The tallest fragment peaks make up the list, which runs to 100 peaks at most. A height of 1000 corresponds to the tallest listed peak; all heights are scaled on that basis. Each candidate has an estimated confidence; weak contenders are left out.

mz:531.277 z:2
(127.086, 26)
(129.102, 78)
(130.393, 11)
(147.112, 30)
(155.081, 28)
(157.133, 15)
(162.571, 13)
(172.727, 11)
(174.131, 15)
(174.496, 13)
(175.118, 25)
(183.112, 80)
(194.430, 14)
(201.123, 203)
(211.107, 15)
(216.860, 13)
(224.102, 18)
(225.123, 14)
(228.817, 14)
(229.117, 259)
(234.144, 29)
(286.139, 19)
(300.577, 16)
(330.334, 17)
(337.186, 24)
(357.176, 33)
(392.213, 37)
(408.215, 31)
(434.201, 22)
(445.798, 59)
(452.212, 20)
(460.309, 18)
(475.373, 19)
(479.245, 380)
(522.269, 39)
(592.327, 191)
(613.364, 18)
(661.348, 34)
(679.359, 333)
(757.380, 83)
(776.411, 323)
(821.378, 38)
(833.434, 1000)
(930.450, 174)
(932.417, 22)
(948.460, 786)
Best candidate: IDGPSLSSASK 99%
Theoretical neutral mass: 1060.5401 Da | Observed mass: 1060.539 Da
What each peak is: 127.086: GP-CO internal; 129.102: y1-H2O; 147.112: y1; 155.081: GP internal; 201.123: a2; 211.107: b2-H2O; 229.117: b2; 234.144: y2; 286.139: b3; 392.213: y4; 408.215: y9-H2O^2; 452.212: b5-H2O; 479.245: y5; 522.269: precursor-H2O^2; 592.327: y6; 661.348: y7-H2O; 679.359: y7; 776.411: y8; 833.434: y9; 930.450: y10-H2O; 948.460: y10

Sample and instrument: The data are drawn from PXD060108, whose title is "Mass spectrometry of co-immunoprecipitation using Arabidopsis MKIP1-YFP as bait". The sample material stems from Arabidopsis thaliana. Conditions of this sample: strain: Col-0; extract: anti-YFP co-immunoprecipitate. Protease for the digest: trypsin. The instrument used was Q Exactive. Processing: isotope clusters collapsed and converted to charge 1; other peaks left as measured.